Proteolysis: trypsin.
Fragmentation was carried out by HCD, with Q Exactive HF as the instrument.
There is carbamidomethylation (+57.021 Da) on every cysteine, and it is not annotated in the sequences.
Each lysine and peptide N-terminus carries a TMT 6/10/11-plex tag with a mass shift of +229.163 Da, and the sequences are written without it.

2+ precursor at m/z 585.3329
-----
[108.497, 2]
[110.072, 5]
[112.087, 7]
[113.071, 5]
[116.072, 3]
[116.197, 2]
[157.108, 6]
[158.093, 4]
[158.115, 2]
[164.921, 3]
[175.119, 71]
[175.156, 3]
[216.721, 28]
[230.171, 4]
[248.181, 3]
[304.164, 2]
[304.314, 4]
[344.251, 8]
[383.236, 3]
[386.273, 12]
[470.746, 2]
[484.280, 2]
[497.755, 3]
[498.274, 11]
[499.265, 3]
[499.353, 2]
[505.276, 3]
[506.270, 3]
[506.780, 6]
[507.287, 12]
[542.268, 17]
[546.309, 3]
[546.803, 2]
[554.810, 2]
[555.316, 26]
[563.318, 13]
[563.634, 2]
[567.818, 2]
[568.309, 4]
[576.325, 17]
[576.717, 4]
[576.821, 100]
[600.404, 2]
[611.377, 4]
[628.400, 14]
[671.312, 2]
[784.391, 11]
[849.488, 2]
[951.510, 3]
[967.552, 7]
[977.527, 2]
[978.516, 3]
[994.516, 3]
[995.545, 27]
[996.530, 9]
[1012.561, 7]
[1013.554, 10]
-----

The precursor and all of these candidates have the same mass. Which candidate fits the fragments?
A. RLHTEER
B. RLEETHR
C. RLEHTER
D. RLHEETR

The answer is C, RLEHTER. b and y ions that find a matching peak: 8 for A, 9 for B, 11 for C and 8 for D.

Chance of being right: 98%
Peak identities:
  576.821 precursor-NH3++
  175.119 y1
  995.545 b6
  542.268 y4
  576.325 precursor-H2O++
  628.400 b3
  386.273 b1
  784.391 y6
  498.274 b6++
  967.552 a6
  112.087 imm(R-NH3)
  157.108 y1-H2O
  110.072 imm(H)
  230.171 whole tag
  611.377 b3-NH3
  158.093 y1-NH3
  978.516 b6-NH3
  383.236 b4++
  600.404 a3
  671.312 y5
  977.527 b6-H2O
  304.164 y2
  849.488 b5-NH3
  499.353 b2